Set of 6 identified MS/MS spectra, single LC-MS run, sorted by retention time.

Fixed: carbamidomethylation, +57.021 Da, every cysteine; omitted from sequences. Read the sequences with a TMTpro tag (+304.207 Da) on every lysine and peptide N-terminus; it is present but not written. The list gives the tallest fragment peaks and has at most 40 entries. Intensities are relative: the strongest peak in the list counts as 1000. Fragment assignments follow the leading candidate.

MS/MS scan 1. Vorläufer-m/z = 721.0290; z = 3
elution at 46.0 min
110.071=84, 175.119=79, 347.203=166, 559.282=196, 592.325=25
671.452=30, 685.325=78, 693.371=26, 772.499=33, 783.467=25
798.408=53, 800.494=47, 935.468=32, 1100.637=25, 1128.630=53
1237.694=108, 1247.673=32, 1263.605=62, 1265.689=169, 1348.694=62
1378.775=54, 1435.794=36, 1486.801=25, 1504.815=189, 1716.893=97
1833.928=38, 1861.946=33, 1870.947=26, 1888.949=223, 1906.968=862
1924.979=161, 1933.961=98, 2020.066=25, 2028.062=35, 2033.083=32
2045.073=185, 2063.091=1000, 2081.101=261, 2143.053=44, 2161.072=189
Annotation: Imm-H (110.07), y1 (175.12), y3 (347.20), y5 (559.28), b3 (671.45), y7-H3PO4 (685.33), a4 (772.50), b4-NH3 (783.47), y8-H3PO4 (798.41), b4 (800.49), y9-H3PO4 (935.47), a8 (1100.64), b8 (1128.63), a9 (1237.69), b9-H2O (1247.67), y13-H3PO4 (1263.61), b9 (1265.69), b10 (1378.78), b11 (1435.79), b12-H3PO4 (1504.82), b14-H3PO4 (1716.89), parent (2161.07)
Top candidate: PLREPGSSHLGS[+79.9663]PDTAR
Estimated confidence: almost certain

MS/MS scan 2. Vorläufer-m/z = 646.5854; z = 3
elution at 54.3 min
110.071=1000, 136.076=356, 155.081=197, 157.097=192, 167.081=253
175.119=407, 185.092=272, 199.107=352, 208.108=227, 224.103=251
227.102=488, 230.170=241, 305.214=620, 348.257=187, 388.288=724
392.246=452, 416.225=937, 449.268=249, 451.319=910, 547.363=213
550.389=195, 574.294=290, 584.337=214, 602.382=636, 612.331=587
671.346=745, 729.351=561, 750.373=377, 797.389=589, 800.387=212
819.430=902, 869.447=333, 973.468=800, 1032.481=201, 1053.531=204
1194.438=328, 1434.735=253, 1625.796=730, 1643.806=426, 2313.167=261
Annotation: Imm-Y (136.08), y1 (175.12), whole tag (305.21), b1 (392.25), y4 (416.23), b2 (449.27), y6 (574.29), a3 (584.34), b3 (612.33), y7 (671.35), y9-H3PO4 (797.39)
Top candidate: SGYS[+79.9663]S[+79.9663]PGS[+79.9663]PGTPGSR
Estimated confidence: highly likely

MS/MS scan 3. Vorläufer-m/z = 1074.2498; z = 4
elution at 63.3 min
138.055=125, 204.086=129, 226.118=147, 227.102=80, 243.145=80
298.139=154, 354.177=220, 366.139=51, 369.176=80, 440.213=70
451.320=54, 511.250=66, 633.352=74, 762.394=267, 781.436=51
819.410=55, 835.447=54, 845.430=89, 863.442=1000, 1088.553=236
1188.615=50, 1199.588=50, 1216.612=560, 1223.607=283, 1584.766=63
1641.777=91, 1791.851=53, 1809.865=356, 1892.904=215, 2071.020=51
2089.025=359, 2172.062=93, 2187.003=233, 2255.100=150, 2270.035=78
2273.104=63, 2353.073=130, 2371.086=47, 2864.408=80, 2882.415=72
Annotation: internal PQ (226.12), internal PE (227.10), internal PEA (298.14), internal PQQ (354.18), internal PEAA (369.18), internal PEAAA (440.21), y1 (451.32), internal PEAAAA (511.25), b3 (633.35), b4 (762.39), y4 (781.44), a5 (835.45), b5-H2O (845.43), b5 (863.44), b7 (1088.55), a8 (1188.62), b8-NH3 (1199.59), b8 (1216.61), y8 (1223.61), b12 (1584.77), y12 (1641.78), y14-H2O (1791.85), y14 (1809.87), y15-H2O (1892.90), y17-H2O (2089.03), y18-H2O (2270.04), y19-H3PO4 (2371.09)
Top candidate: AQEETPQQPEAAAAVT[+79.9663]T[+79.9663]PVTPAGHSHPETN[+0.9840]SNEK
Estimated confidence: highly likely

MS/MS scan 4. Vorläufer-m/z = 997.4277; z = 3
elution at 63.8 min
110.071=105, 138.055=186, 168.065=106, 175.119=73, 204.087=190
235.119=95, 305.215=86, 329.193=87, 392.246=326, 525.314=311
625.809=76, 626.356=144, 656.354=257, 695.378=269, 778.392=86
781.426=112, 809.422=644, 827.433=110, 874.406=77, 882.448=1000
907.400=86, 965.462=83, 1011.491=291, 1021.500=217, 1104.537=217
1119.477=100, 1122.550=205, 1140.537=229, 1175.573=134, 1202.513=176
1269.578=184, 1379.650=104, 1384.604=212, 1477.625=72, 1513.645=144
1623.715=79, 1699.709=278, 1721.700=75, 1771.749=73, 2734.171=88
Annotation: Imm-H (110.07), y1 (175.12), internal PH (235.12), whole tag (305.22), y3 (329.19), b1 (392.25), y5 (525.31), b10-H3PO4++ (625.81), b3 (626.36), y6 (656.35), b4-H3PO4 (695.38), b5-H3PO4 (809.42), y8 (882.45), b5 (907.40), y9 (1011.49), b7-H3PO4 (1021.50), b7 (1119.48), b8-H3PO4 (1122.55), y10 (1140.54), b8-H2O (1202.51), y11 (1269.58), b11-H3PO4 (1379.65), y12 (1384.60), b11 (1477.63), y13 (1513.65), b13-H3PO4 (1623.72), y15 (1699.71), b13 (1721.70)
Top candidate: SPHS[+79.9663]NPDTAGEEDEEEPEMPVGPR
Estimated confidence: almost certain

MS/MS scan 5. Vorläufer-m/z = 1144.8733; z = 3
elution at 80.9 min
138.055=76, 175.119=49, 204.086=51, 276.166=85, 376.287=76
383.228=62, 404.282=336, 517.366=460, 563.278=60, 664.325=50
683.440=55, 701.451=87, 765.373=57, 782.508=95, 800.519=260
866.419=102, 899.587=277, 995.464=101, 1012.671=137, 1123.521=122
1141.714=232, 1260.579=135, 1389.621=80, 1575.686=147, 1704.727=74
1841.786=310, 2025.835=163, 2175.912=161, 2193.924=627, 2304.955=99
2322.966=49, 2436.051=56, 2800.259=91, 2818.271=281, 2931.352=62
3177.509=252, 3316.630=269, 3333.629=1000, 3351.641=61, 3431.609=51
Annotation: y1 (175.12), y2 (276.17), a1 (376.29), internal PSVV (383.23), b1 (404.28), b2 (517.37), y5 (563.28), y6 (664.33), b4-H2O (683.44), b4 (701.45), y7 (765.37), b5-H2O (782.51), b5 (800.52), y8 (866.42), b6 (899.59), y9 (995.46), b7 (1012.67), y10 (1123.52), b8 (1141.71), y11 (1260.58), y12 (1389.62), y14 (1575.69), y15 (1704.73), y16 (1841.79), y18-H3PO4 (2025.84), y20-H3PO4 (2193.92), y21-H3PO4 (2322.97), y22-H3PO4 (2436.05), y26-H3PO4 (2818.27), y27-H3PO4 (2931.35)
Top candidate: VIPSVVIEPAS[+79.9663]N[+0.9840]HEGEEHQETTTGTETR
Estimated confidence: highly likely

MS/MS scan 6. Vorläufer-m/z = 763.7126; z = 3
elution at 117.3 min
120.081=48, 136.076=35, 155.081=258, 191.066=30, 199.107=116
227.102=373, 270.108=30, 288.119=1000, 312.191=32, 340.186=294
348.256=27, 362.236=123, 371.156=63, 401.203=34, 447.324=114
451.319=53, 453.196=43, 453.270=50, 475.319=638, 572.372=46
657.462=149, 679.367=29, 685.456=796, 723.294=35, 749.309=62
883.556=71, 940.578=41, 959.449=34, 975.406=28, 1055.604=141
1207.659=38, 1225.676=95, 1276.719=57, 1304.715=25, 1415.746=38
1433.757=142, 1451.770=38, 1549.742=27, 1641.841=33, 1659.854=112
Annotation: internal PG (155.08), y2 (191.07), internal PT (199.11), internal PE (227.10), y3-H2O (270.11), y3 (288.12), internal LPT (312.19), internal PEL (340.19), b1 (362.24), internal PTGD (371.16), y4 (401.20), a2 (447.32), internal PEPE (453.20), internal PELL (453.27), b2 (475.32), b3 (572.37), a4 (657.46), internal PEPELL (679.37), b4 (685.46), b6 (883.56), b7 (940.58), b8 (1055.60), b10-H3PO4 (1225.68), b12-H3PO4 (1451.77), b12 (1549.74)
Top candidate: GIPLPTGDTS[+79.9663]PEPELLPGD
Estimated confidence: highly likely
Runners-up: GIPLPTGDT[+79.9663]SPEPELLPGD (less likely)
Too few site-determining ions to place the modification firmly.

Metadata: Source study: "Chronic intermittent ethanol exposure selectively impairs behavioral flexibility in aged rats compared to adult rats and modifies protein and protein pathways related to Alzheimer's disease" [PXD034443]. This one is from Rattus norvegicus. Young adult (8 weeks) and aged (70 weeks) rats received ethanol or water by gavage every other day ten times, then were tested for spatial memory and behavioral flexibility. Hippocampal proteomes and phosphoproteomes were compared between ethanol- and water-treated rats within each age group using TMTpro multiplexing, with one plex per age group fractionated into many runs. Sample details: material: hippocampus; time: young adult (8 weeks old at start); extract: phosphopeptide enrichment; tmt mix: ethanol gavage and water gavage rats; fraction: 3. Digest: trypsin. For these measurements the instrument was Q Exactive HF.